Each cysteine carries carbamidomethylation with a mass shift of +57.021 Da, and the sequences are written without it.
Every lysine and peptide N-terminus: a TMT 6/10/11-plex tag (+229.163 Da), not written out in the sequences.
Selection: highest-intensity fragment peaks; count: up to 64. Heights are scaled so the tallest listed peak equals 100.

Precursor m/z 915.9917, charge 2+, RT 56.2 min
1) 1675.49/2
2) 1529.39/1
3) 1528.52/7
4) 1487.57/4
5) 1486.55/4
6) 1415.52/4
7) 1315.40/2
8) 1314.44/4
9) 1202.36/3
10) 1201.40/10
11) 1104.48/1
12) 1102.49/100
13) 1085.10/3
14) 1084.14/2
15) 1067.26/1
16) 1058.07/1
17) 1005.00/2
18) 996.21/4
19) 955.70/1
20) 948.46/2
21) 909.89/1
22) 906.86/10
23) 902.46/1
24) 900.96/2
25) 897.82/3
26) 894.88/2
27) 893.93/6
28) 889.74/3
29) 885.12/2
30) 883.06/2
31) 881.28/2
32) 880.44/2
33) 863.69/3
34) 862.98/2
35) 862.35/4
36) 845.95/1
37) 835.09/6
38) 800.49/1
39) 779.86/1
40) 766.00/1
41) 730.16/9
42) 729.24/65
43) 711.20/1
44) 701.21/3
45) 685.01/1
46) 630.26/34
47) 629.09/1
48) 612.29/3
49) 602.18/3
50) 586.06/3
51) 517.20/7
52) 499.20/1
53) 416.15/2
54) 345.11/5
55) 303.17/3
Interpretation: DATLVPGLGTTSGEQR (confident)
Molecular formula: C74[13C]4H132N21[15N]O28 | Monoisotopic mass: 1829.9686 Da | Share of listed intensity explained: 82% | Bond coverage: 7 of 15 | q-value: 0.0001 | From protein: non-specific serine/threonine protein kinase (Lmtk3, A0A3B2WCD2) | Order taken from the database: P6-L8, G9-E14, Q15-R16
Fragment ions: y2 303.17, y8 835.09, y11 1102.49, y12 1201.40, y13 1314.44, y14 1415.52, y15 1486.55, b1 345.11, b3 517.20, b4 630.26, b5 729.24, b8 996.21, b14 1528.52, y11-H2O 1084.14, b4-H2O 612.29, a4 602.18, a5 701.21, precursor-H2O²⁺ 906.86, b5 iso1 730.16, y12 iso1 1202.36, y13 iso1 1315.40, y15 iso1 1487.57, b14 iso1 1529.39

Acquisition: The specimen is from Mus musculus. Digested with trypsin. MS2 fragmentation method: CID. The fragment scans are low resolution (about ±0.5 m/z).